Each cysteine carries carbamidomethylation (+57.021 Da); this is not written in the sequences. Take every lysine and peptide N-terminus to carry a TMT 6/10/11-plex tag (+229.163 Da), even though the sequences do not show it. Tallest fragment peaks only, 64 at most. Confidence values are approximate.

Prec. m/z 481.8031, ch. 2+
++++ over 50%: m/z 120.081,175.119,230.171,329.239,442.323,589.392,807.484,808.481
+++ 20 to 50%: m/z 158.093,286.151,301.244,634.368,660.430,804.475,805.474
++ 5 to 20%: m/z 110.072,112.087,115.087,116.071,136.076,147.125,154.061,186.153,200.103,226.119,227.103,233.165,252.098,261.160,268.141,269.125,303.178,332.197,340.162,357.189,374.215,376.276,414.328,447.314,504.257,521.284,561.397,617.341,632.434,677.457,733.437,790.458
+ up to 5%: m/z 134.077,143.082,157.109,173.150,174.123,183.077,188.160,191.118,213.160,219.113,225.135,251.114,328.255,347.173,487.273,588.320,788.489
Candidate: VAFGIAR - 35%; or VAFIGAR - 10%
The peaks leave doubt about the order of one residue pair.
Neutral mass: 961.592 Da
Matched peaks under the best match: 175.119 [y1], 634.368 [y6], 329.239 [b1], 788.489 [b6], 157.109 [y1-H2O], 158.093 [y1-NH3], 617.341 [y6-NH3], 301.244 [a1], 112.087 [imm(R-NH3)], 120.081 [imm(F)], 230.171 [intact tag]

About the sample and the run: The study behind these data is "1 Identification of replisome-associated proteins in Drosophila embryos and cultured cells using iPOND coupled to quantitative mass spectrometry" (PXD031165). Taxon: Drosophila melanogaster. Experimental condition: extract: iPOND streptavidin pull-down of EdU-labelled nascent chromatin; multiplexed conditions: EdU pulse and thymidine chase replicates. Cleaved with trypsin. Fragmented by HCD.